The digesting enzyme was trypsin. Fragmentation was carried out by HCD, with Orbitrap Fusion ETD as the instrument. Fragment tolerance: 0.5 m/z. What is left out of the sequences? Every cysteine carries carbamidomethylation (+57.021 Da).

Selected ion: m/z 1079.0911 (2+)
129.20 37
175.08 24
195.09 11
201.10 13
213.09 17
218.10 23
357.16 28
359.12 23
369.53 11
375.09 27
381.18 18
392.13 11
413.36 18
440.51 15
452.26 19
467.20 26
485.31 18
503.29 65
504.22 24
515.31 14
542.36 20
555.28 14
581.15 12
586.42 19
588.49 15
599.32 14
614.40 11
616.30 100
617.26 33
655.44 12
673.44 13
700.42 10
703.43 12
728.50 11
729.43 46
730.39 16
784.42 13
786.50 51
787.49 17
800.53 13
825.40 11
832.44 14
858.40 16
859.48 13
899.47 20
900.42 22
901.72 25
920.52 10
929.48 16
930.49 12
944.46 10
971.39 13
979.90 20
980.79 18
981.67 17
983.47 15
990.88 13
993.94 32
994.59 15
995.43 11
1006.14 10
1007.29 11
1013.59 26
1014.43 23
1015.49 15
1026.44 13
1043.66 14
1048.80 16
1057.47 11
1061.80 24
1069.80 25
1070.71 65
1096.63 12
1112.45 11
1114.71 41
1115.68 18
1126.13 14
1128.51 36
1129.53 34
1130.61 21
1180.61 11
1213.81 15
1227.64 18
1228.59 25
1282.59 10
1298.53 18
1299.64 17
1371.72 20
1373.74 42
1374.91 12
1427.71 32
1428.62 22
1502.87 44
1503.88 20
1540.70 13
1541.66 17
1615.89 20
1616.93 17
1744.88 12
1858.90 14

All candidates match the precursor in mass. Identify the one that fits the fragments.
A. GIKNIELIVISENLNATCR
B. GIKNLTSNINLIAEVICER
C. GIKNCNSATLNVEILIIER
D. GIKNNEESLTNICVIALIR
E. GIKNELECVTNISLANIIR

Answer: E

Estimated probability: 0.99
Identified fragments: 786.50 [y7], 1502.87 [y13], 1373.74 [y12], 1114.71 [y10], 993.94 [y17 2+], 1013.59 [y9], 175.08 [y1], 542.36 [b5], 1371.72 [b12], 1503.88 [y13 M+1], 899.47 [y8], 1615.89 [y14], 586.42 [y5], 413.36 [b4], 1115.68 [y10 M+1], 1616.93 [y14 M+1], 787.49 [y7 M+1], 1213.81 [y11], 515.31 [y4], 1043.66 [b9], 1858.90 [y16], 1026.44 [b9-NH3], 784.42 [b7], 655.44 [b6], 1744.88 [y15], 1374.91 [y12 M+1], 1096.63 [y10-H2O], 944.46 [b8]